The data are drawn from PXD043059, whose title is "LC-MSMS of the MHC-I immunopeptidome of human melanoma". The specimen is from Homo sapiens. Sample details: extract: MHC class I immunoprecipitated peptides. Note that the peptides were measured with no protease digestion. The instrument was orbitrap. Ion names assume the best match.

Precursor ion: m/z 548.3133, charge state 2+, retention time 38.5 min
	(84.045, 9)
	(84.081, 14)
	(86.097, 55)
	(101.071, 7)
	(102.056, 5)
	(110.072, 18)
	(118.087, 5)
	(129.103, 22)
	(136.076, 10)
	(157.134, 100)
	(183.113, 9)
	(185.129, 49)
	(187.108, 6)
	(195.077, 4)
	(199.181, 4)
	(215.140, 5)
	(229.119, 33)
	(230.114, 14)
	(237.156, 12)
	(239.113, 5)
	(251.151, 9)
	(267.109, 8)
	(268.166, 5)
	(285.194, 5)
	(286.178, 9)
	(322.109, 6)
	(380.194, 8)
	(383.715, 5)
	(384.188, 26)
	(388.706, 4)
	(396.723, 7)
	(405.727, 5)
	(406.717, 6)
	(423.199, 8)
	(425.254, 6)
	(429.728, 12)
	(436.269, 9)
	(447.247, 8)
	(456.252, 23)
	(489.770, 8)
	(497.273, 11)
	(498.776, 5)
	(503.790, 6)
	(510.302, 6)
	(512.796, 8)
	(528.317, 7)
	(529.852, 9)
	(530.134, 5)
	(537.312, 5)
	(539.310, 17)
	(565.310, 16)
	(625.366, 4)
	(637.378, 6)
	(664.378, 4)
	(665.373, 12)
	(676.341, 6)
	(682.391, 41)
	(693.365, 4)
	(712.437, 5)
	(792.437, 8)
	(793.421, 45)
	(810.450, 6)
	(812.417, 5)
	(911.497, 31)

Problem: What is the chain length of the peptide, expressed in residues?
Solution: Its length is 10 residues.

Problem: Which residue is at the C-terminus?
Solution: V, valine.

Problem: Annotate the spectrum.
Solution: 84.045 = imm(E-H2O) | 84.081 = imm(K-NH3) | 86.097 = imm(L/I) | 101.071 = imm(Q) | 102.056 = imm(E) | 110.072 = imm(H) | 118.087 = y(1) | 157.134 = a(2) | 185.129 = b(2) | 215.140 = int(LT) | 229.119 = y(2)-H2O | 230.114 = int(TQ) | 239.113 = int(HE-CO) | 251.151 = int(LH) | 267.109 = int(HE) | 268.166 = b(3)-H2O | 286.178 = b(3) | 380.194 = int(LHE) | 384.188 = y(3) | 396.723 = y(7)-H2O^2 | 405.727 = y(7)^2 | 425.254 = b(8)^2 | 436.269 = int(GKLH) | 447.247 = y(8)-H2O^2 | 456.252 = y(8)^2 | 489.770 = b(9)^2 | 497.273 = y(4) | 503.790 = y(9)-H2O^2 | 512.796 = y(9)^2 | 539.310 = parent-H2O^2 | 625.366 = y(5) | 664.378 = y(6)-H2O | 682.391 = y(6) | 712.437 = b(7) | 792.437 = y(7)-H2O | 793.421 = y(7)-NH3 | 810.450 = y(7) | 911.497 = y(8)

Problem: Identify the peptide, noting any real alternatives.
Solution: ALTQGKLHEV (confidence 99%)

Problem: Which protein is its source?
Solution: Liprin-alpha-1 (PPFIA1, Q13136), residues 62 to 71.

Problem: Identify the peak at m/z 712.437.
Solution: The identity of the m/z 712.437 peak is b(7): the first 7 residues (ALTQGKL), charge 1+.

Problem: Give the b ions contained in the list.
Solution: b2, b3, b7, b8 and b9.

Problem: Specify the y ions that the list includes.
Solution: y1, y3, y4, y5, y6, y7, y8 and y9.